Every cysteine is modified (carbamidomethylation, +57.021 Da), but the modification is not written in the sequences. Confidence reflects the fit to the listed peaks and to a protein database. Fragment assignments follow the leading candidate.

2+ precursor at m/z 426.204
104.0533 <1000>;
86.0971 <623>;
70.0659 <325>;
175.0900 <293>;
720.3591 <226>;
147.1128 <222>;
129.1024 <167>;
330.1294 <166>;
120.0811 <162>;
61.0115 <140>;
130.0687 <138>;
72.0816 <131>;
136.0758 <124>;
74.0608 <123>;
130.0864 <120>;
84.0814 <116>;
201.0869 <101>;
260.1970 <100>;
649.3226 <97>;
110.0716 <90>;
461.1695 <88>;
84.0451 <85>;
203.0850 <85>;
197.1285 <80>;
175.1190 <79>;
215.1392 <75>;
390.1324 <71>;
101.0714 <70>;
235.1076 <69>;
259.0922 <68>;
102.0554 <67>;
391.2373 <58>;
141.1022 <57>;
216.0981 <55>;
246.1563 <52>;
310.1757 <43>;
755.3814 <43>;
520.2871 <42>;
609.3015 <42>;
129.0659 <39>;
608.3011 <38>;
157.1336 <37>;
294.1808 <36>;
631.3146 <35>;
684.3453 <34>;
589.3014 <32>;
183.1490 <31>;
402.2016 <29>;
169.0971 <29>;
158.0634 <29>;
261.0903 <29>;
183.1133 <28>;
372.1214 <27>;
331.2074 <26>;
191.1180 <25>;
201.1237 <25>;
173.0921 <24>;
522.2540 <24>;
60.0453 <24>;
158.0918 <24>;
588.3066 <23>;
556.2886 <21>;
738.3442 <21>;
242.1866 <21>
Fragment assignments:
- imm(E-H2O), 84.0451
- imm(K-NH3), 84.0814
- imm(L/I), 86.0971
- imm(E), 102.0554
- imm(M), 104.0533
- y1-H2O, 129.1024
- y1-NH3, 130.0864
- y1, 147.1128
- internal-AE-CO, 173.0921
- a2, 175.0900
- internal-AE, 201.0869
- b2, 203.0850
- y2-H2O, 242.1866
- internal-EE, 259.0922
- y2, 260.1970
- internal-EM, 261.0903
- internal-AEE, 330.1294
- internal-EEM-H2O, 372.1214
- internal-EEM, 390.1324
- y3, 391.2373
- b4, 461.1695
- y5-H2O, 631.3146
- y5, 649.3226
- y6, 720.3591
Call: MAEEMIK, probability 0.99
Modified residues: none
Monoisotopic mass: 850.3929 Da
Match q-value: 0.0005
Order not shown by the fragments: none

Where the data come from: Enzyme used for proteolysis: trypsin. Ions fragmented via HCD.